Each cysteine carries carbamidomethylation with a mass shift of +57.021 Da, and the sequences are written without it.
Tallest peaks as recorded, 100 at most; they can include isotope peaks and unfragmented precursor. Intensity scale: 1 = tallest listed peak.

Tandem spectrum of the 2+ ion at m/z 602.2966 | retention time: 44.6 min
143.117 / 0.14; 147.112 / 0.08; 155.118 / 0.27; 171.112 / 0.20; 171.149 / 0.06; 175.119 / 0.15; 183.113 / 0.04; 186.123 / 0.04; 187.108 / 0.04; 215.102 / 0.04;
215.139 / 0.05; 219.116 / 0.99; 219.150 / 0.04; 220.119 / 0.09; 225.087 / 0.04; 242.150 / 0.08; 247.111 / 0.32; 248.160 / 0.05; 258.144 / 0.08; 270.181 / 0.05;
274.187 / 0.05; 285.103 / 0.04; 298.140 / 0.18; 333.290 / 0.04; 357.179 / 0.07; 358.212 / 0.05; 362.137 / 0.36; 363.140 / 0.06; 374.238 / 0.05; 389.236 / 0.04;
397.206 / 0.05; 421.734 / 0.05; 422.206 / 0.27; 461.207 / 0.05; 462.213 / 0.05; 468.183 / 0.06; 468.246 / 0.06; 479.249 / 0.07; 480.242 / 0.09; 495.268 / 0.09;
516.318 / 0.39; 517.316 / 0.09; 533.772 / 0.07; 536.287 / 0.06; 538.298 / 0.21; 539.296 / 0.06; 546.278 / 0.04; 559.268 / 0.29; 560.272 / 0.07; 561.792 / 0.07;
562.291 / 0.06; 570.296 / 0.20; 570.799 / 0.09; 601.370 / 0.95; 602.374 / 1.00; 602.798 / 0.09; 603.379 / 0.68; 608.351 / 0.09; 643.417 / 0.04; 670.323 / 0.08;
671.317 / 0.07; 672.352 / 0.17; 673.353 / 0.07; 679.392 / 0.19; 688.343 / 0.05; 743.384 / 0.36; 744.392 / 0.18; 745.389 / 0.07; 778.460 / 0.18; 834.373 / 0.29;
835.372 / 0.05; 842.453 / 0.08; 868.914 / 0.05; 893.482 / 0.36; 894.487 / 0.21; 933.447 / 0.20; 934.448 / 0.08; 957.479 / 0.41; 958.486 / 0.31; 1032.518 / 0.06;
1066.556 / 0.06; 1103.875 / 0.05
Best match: M(ox)VDVALHM(ox)QK [near certain]
Modifications: oxidation on M1 and oxidation on M8
Chemical formula: C50H86N14O16S2
Theoretical neutral mass: 1202.5788 Da
Mass error: -0.1 ppm
Bond coverage: 7 of 9
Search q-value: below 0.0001
Source protein: Glyceraldehyde-3-phosphate dehydrogenase (B9G79_13380, A0A1Z3NAJ6)
Protein positions: 323-332
Residues whose order the peaks leave open: M1-V2, M8-Q9
Peaks accounted for: 147.11 y(1); 183.11 b(2)-64; 187.11 internal-VD-28; 215.10 internal-VD; 219.12 a(2); 220.12 a(2) M+1; 247.11 b(2); 258.14 y(2)-17; 285.10 internal-HM(ox); 298.14 b(3)-64; 362.14 b(3); 363.14 b(3) M+1; 397.21 b(4)-64; 421.73 y(7)(2+); 422.21 y(3); 461.21 b(4); 479.25 y(8)(2+); 495.27 y(4)-64; 559.27 y(4); 560.27 y(4) M+1; 570.30 precursor-64(2+); 570.80 precursor-64(2+) M+1; 608.35 y(5)-64; 672.35 y(5); 673.35 y(5) M+1; 679.39 y(6)-64; 743.38 y(6); 744.39 y(6) M+1; 745.39 y(6) M+2; 778.46 y(7)-64; 842.45 y(7); 893.48 y(8)-64; 894.49 y(8)-64 M+1; 957.48 y(8); 958.49 y(8) M+1
Looks chimeric with: AVVVGGDHTYGK, 2+, precursor 601.81. Ions: 171.11 b(2); 270.18 b(3); 468.25 y(4); 834.37 y(8); 933.45 y(9)

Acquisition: The sample: organism: Bdellovibrio bacteriovorus; material: cells; extract: whole cell extract; method: Q Exactive, HCD, 120 min gradient. The enzyme used for digestion was trypsin. Fragmentation was done with HCD.